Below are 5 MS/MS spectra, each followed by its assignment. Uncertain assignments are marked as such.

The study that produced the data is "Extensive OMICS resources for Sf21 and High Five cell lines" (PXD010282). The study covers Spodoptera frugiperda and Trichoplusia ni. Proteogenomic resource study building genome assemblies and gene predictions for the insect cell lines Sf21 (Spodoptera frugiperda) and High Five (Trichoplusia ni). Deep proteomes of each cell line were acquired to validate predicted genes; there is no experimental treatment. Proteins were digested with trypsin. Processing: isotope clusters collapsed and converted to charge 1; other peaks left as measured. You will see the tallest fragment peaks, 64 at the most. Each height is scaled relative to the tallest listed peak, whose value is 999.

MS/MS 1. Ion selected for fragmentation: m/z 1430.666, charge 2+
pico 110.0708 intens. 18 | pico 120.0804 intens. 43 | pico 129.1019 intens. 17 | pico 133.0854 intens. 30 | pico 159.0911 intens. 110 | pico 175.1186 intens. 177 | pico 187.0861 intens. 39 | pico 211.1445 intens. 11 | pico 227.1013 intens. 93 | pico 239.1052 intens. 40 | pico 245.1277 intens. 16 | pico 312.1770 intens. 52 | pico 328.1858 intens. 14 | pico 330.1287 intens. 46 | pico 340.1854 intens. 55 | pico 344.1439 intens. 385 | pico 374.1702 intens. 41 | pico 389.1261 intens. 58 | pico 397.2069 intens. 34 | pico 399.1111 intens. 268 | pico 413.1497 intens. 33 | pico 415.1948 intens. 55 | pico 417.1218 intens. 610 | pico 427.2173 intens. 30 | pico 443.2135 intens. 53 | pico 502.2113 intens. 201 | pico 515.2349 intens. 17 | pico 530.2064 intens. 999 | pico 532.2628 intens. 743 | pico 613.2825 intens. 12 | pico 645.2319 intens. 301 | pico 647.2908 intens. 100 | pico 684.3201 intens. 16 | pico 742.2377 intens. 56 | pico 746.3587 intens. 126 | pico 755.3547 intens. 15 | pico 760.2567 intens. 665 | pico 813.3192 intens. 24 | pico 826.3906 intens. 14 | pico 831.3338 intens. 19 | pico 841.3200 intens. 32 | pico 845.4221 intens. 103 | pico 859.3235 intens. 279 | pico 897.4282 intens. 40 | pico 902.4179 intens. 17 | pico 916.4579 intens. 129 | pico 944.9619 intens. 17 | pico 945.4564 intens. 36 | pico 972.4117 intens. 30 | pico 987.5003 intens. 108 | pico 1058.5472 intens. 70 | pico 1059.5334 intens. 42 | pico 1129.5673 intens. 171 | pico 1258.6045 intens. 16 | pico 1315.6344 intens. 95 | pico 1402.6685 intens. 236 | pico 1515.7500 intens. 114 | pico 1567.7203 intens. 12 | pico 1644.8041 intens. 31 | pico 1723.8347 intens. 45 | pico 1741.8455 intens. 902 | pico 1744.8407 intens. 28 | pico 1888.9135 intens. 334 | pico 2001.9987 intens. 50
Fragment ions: y1+ +R 175.1186, y2+ +H 312.1770, y4+ +GY 532.2628, y5+ +D 647.2908, y6+ +V 746.3587, y7+ +V 845.4221, y8+ +A 916.4579, y9+ +A 987.5003, y11+ +AA 1129.5673, y12+ +E 1258.6045, y13+ +G 1315.6344, y14+ +S 1402.6685, y15+ +L 1515.7500, y16+ +E 1644.8041, y17+ +P 1741.8455, y18+ +F 1888.9135, y18++ 944.9619, y19+ +I 2001.9987, b3+ +C[Pyro-carbamidomethyl]SW 417.1218, b4+ +L 530.2064, b5+ +D 645.2319, b6+ +D 760.2567, b7+ +V 859.3235, b8+ +I 972.4117, y4-NH3+ 515.2349, y17-H2O+ 1723.8347, b3-H2O+ 399.1111, b7-H2O+ 841.3200, a3+ 389.1261, a4+ 502.2113, a7+ 831.3338, int PE 227.1013, int FP 245.1277, int DVI 328.1858, int DDV 330.1287, int PEL 340.1854, int LDD 344.1439, int FPE 374.1702, int WLD 415.1948, int PELS 427.2173, int LDDV 443.2135, int PELSGE 613.2825, imm H 110.0708, imm F 120.0804, imm W 159.0911, y18++ 13C 945.4564
Assignment: C[Pyro-carbamidomethyl]SWLDDVIFPELSGEAAAAVVDGYHR, more likely than not

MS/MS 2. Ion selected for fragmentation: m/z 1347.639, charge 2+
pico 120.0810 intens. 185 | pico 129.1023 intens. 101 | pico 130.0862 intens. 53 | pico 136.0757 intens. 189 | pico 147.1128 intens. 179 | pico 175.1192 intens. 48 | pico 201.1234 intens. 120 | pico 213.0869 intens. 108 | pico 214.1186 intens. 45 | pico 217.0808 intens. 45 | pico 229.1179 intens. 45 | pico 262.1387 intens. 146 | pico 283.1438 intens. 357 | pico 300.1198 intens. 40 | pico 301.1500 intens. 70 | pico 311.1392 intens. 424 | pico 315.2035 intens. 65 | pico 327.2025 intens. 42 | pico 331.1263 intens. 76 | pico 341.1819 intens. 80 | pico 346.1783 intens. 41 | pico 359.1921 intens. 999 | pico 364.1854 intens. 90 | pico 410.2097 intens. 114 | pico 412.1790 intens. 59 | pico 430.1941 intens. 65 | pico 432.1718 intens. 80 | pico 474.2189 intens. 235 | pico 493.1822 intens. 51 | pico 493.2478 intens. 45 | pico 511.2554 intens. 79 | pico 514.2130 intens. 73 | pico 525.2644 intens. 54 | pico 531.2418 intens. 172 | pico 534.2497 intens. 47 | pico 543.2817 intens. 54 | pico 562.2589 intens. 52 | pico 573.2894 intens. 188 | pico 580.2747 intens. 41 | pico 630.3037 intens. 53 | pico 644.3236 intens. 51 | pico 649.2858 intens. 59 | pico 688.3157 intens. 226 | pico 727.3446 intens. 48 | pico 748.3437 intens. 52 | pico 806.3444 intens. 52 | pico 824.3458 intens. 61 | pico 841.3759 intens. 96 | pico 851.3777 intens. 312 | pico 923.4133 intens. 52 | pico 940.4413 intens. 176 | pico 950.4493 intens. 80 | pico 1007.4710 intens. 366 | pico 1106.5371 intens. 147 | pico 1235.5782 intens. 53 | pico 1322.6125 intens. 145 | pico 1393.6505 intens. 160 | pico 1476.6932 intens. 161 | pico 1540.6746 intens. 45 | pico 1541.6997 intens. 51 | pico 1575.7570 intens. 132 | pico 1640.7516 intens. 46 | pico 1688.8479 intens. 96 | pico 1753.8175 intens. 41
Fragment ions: y1+ +K 147.1128, y2+ +D 262.1387, y3+ +P 359.1921, y4+ +D 474.2189, y5+ +V 573.2894, y6+ +D 688.3157, y7+ +Y 851.3777, y8+ +V 950.4493, y9+ +G 1007.4710, y10+ +V 1106.5371, y11+ +E 1235.5782, y12+ +S 1322.6125, y13+ +A 1393.6505, y14+ +M[Oxidation] 1540.6746, b2+ +FY 311.1392, b3+ +V 410.2097, b4+ +T 511.2554, b7+ +SEN 841.3759, b8+ +V 940.4413, y1-H2O+ 129.1023, y1-NH3+ 130.0862, y3-H2O+ 341.1819, y14-CH4SO+ 1476.6932, y15-CH4SO+ 1575.7570, y16-CH4SO+ 1688.8479, b4-H2O+ 493.2478, b5-H2O+ 580.2747, b7-NH3+ 824.3458, b8-NH3+ 923.4133, a2+ 283.1438, int VT 201.1234, int DP 213.0869, int NV 214.1186, int SE 217.0808, int EV 229.1179, int NVL 327.2025, int SEN 331.1263, int YVT-H2O 346.1783, int YVT 364.1854, int SENV 430.1941, int TSEN 432.1718, imm F 120.0810, imm Y 136.0757
Assignment: FYVTSENVLVM[Oxidation]ASEVGVYDVDPDK as its M+2 isotope, almost certain

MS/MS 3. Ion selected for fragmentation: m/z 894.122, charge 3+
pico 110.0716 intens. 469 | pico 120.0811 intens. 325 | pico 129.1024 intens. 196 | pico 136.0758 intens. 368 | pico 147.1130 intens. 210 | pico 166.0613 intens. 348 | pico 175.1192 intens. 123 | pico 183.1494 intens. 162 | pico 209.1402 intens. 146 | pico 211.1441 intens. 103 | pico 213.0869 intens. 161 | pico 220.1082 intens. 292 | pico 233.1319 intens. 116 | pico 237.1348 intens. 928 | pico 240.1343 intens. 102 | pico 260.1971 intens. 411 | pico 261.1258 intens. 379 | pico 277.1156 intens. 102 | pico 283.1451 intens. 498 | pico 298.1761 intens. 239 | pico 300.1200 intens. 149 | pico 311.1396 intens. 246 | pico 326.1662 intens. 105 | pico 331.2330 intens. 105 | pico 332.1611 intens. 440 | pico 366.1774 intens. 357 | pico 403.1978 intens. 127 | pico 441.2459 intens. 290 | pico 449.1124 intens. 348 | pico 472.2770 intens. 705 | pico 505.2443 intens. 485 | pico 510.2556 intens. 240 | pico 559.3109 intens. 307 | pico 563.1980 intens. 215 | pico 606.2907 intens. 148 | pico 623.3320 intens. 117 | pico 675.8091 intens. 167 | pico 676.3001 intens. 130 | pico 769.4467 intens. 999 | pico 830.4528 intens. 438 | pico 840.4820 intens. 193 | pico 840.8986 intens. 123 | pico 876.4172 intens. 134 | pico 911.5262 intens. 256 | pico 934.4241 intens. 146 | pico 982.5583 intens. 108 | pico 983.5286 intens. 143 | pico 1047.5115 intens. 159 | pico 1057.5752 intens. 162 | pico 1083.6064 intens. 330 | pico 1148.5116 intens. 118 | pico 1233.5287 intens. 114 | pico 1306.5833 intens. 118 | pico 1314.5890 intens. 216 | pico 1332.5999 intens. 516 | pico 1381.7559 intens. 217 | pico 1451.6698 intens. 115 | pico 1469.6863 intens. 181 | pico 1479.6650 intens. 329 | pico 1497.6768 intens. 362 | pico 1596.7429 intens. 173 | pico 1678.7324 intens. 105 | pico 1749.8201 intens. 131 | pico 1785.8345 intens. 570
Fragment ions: y1+ +K 147.1130, y2+ +I 260.1971, y4+ +PD 472.2770, y5+ +S 559.3109, y7+ +PL 769.4467, y8+ +A 840.4820, y9+ +A 911.5262, y10+ +A 982.5583, y11+ +T 1083.6064, b2+ +VH 237.1348, b3+ +E 366.1774, b10+ 1148.5116, b12++ +TT 675.8091, b13+ +F 1497.6768, b14+ +V 1596.7429, y1-H2O+ 129.1024, b12-H2O+ 1332.5999, b13-H2O+ 1479.6650, a2+ 209.1402, a13+ 1469.6863, int PL-CO 183.1494, int PL 211.1441, int PD 213.0869, int AAP 240.1343, int PLS 298.1761, int SPD 300.1200, int PLSPD 510.2556, imm H 110.0716, imm F 120.0811
Assignment: VHESLGLDHC[Carbamidomethyl]TTFVTAAAPLSPDIK as its M+1 isotope, almost certain

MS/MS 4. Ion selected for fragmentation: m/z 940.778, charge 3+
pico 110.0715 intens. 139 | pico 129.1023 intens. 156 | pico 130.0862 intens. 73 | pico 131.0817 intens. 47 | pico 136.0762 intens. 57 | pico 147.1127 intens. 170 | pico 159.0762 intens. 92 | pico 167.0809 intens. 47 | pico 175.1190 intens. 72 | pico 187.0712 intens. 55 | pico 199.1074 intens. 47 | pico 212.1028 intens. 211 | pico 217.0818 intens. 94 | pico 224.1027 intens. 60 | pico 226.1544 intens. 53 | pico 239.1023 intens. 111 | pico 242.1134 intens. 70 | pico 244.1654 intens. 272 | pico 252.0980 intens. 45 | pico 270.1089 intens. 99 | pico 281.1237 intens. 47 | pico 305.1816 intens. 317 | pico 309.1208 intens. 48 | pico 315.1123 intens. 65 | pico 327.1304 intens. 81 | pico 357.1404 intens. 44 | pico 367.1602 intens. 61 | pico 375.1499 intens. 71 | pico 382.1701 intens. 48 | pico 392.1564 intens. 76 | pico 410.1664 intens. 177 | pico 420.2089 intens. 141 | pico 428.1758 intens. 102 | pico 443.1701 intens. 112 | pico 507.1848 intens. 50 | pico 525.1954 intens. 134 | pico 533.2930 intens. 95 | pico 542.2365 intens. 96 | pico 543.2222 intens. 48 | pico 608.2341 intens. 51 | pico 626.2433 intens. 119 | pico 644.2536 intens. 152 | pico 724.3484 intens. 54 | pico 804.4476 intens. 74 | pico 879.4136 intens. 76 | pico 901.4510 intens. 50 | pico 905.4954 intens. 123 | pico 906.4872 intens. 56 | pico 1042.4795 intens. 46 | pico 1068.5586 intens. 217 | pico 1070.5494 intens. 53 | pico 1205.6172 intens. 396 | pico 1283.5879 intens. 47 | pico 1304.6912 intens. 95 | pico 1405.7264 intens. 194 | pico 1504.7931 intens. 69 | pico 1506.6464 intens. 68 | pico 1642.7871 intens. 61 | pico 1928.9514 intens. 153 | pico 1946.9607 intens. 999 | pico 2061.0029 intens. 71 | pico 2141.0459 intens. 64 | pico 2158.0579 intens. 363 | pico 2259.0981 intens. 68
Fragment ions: y1+ +K 147.1127, y3+ +GT 305.1816, y4+ +D 420.2089, y5+ +L 533.2930, y8+ +GTL 804.4476, y9+ +T 905.4954, y10+ +Y 1068.5586, y11+ +H 1205.6172, y12+ +V 1304.6912, y13+ +T 1405.7264, y14+ +V 1504.7931, y18+ 1946.9607, y19+ +N 2061.0029, y20+ +P 2158.0579, y21+ +T 2259.0981, b2+ +EG 187.0712, y1-H2O+ 129.1023, y1-NH3+ 130.0862, y18-H2O+ 1928.9514, y20-NH3+ 2141.0459, b3-H2O+ 270.1089, b4-H2O+ 327.1304, b5-H2O+ 428.1758, b7-H2O+ 644.2536, a2+ 159.0762, int TP 199.1074, int PN 212.1028, int TD 217.0818, int PGC[Carbamidomethyl] 315.1123, int TGTD 375.1499, int PGC[Carbamidomethyl]Q 443.1701, int PGC[Carbamidomethyl]QV 542.2365, imm H 110.0715, imm Y 136.0762
Assignment: EGTGTDTPNPGC[Carbamidomethyl]QVTVHYTGTLLDGTK as its M+1 isotope, almost certain

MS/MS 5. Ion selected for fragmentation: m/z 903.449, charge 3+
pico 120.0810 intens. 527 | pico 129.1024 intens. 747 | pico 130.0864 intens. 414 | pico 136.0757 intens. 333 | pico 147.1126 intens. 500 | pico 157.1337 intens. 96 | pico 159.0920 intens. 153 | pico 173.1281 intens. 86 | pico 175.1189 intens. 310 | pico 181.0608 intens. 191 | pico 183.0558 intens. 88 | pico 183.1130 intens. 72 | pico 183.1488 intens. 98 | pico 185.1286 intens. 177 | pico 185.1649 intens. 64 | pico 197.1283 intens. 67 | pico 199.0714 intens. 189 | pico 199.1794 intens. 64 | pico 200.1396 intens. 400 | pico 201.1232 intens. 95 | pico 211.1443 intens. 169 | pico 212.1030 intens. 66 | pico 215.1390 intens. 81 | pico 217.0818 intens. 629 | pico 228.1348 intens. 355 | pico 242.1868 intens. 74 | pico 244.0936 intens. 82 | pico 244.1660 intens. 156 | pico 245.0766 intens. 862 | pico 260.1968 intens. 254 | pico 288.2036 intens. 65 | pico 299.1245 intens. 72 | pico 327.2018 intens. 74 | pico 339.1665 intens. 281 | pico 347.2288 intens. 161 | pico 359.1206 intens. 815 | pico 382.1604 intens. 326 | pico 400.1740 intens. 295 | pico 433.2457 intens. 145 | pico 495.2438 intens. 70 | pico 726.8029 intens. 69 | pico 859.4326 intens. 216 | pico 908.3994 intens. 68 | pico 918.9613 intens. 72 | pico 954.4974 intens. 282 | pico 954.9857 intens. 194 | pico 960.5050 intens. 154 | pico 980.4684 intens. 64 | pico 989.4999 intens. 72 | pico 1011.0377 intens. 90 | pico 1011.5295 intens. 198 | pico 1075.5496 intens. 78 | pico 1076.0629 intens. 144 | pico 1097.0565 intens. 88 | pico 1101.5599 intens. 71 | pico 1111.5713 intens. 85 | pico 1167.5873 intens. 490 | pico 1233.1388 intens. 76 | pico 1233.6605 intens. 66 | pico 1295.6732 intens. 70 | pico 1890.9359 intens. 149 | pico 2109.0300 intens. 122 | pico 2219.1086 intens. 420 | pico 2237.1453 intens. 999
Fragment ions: y1+ +K 147.1126, y2+ +L 260.1968, y3+ +S 347.2288, y16++ 918.9613, y17++ +A 954.4974, y18++ +I 1011.0377, y19++ +E 1075.5496, y20+ +S 2237.1453, b2+ +DE 245.0766, b3+ +N 359.1206, y1-H2O+ 129.1024, y1-NH3+ 130.0864, y2-H2O+ 242.1868, y17-NH3+ 1890.9359, y20-H2O+ 2219.1086, a2+ 217.0818, int IA-CO 157.1337, int LS-CO 173.1281, int LS-H2O 183.1130, int IA 185.1286, int NL-CO 200.1396, int LS 201.1232, int NL 228.1348, int EN 244.0936
Assignment: DENLSEIAAQELELNQQTALLSLK, carrying a calcium ion in place of two protons (+37.947 Da) at an undetermined site, about even